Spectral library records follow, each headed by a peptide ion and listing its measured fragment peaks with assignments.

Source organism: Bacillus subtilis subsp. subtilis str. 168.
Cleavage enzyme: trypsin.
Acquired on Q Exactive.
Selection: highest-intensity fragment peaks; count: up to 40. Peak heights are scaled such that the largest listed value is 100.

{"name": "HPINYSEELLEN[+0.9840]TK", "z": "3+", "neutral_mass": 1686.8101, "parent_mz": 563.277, "peaks": {"102.055": [34, "E immonium"],"107.050": 14,"110.072": [23, "H immonium"],"120.081": 16,"127.087": 10,"129.102": [55, "y1-18"],"130.087": [22, "y1-17"],"136.076": [80, "Y immonium"],"138.092": 12,"147.113": [39, "y1"],"155.082": 26,"158.093": 20,"173.129": 11,"175.119": 14,"187.144": 16,"199.071": [13, "internal SE-18"],"199.181": 15,"201.124": 12,"215.139": [12, "internal EL-28"],"217.083": [10, "internal SE"],"230.150": [11, "y2-18"],"233.129": 21,"235.119": [27, "b2"],"243.135": [10, "internal EL"],"248.161": [100, "y2"],"330.194": [18, "b3-18"],"363.187": [31, "y3"],"444.236": [9, "b4-18"],"462.246": [21, "b4"],"492.230": [21, "y4"],"535.268": 12,"605.316": [40, "y5"],"625.311": [20, "b5"],"655.387": 26,"718.394": [13, "y6"],"756.429": 13,"823.375": [9, "b7-18"],"841.384": [14, "b7"],"857.483": 9,"970.422": [15, "b8"]}}
How sure: 0.99

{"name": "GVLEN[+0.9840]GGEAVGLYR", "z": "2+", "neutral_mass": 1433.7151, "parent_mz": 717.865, "peaks": {"102.055": [6, "E immonium"],"110.071": 9,"120.081": 76,"129.102": [43, "a2"],"136.075": [9, "Y immonium"],"157.097": [38, "b2"],"175.119": [26, "y1"],"187.071": [7, "internal GE"],"199.071": 6,"215.139": [31, "internal LE-28"],"217.081": 10,"225.159": 9,"229.119": 6,"230.113": 8,"235.108": 13,"243.134": [34, "internal LE"],"263.103": 30,"270.181": [33, "b3"],"321.155": [6, "y2-17"],"332.119": 8,"338.182": [12, "y2"],"350.134": 8,"461.167": 6,"470.150": 9,"501.244": 25,"508.288": [41, "y4"],"607.358": [14, "y5"],"616.269": 9,"678.391": [16, "y6"],"729.355": 15,"858.397": 41,"864.462": [14, "y8"],"921.479": [31, "y9"],"957.470": 25,"1036.502": [100, "y10"],"1147.531": [10, "y11-18"],"1165.552": [38, "y11"],"1173.552": 20,"1278.624": [7, "y12"],"1288.579": 6}}
How sure: 0.99